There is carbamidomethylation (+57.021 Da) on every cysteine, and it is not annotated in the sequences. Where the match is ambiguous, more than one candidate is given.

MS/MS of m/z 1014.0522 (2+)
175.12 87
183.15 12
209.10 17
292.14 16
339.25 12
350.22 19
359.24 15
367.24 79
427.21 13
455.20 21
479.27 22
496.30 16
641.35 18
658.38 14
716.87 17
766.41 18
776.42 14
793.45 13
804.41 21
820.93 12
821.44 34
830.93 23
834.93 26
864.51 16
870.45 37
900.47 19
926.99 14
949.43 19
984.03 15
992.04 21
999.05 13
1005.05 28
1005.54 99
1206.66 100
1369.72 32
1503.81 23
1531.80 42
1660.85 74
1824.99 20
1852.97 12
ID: PIRPGHYPASSPTAVHAIR
Match confidence: very strong, 99%
Alternatives: none close
Monoisotopic mass: 2026.0861 Da
Error: +1.9 ppm
Intensity explained: 89%
Bond coverage: 9 of 18
Source protein: Kinesin heavy chain isoform 5C (KIF5C, O60282)
Position in protein: 925-943
Neutral mass: 2026.090 Da
Residues the ladder does not order: P1-R3, P4-H6, P8-S11, P12-A14
Assigned peaks: {"175.12": "y1", "183.15": "a2", "209.10": "int HA", "292.14": "int PGH", "339.25": "a3", "350.22": "b3-NH3", "359.24": "y3", "367.24": "b3", "455.20": "int PGHY", "479.27": "y4-NH3", "496.30": "y4", "641.35": "b6-NH3", "658.38": "b6", "716.87": "b14(2+)", "766.41": "b15(2+)", "793.45": "a7", "804.41": "b7-NH3", "821.44": "b7", "830.93": "y16(2+)", "834.93": "b16(2+)", "864.51": "y8", "870.45": "b17(2+)", "926.99": "b18(2+)", "1005.05": "parent-H2O(2+)", "1005.54": "parent-NH3(2+)", "1206.66": "y12", "1369.72": "y13", "1503.81": "a15", "1531.80": "b15", "1660.85": "y16", "1824.99": "a18", "1852.97": "b18"}

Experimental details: Organism: Homo sapiens. Experimental condition: clinical group: histologically normal; time: fetal; material: brain; extract: basic reversed-phase peptide fractionation; method: basic reversed-phase fractionation, LTQ Orbitrap Elite; fraction: 16. The peptides come from proteins digested with trypsin. Spectra were acquired by HCD fragmentation.